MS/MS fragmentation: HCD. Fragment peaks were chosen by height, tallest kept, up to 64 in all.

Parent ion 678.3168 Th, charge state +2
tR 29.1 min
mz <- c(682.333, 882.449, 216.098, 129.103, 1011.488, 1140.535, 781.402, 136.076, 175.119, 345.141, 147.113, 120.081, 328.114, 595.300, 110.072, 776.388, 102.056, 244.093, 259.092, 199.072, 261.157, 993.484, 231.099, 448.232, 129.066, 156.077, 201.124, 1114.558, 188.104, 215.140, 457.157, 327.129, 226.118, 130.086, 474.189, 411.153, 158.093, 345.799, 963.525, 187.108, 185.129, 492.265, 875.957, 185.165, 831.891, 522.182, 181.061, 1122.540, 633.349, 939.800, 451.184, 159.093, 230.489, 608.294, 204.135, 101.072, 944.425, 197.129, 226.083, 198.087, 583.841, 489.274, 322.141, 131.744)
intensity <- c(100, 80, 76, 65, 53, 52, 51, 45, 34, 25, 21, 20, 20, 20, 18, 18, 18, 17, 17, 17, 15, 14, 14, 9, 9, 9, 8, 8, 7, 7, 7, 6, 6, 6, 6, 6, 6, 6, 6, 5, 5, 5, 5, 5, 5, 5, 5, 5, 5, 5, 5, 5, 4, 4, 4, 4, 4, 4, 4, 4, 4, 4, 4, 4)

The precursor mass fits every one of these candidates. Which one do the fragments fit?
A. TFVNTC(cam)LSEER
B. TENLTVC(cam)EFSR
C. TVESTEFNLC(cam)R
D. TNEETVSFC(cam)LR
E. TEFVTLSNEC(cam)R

Pick D, TNEETVSFC(cam)LR.

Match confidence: 0.99
Annotation: imm E = 102.056, imm F = 120.081, y1-NH3 = 158.093, y1 = 175.119, int. VS = 187.108, a2 = 188.104, b2-H2O = 198.087, b2-NH3 = 199.072, int. TV = 201.124, b2 = 216.098, int. NE-H2O = 226.083, int. ET = 231.099, int. NE = 244.093, int. EE = 259.092, b3-H2O = 327.129, b3-NH3 = 328.114, b3 = 345.141, y3 = 448.232, b4-NH3 = 457.157, b4 = 474.189, y4 = 595.300, y5 = 682.333, y6 = 781.402, y7 = 882.449, y8-H2O = 993.484, y8 = 1011.488, y9-H2O = 1122.540, y9 = 1140.535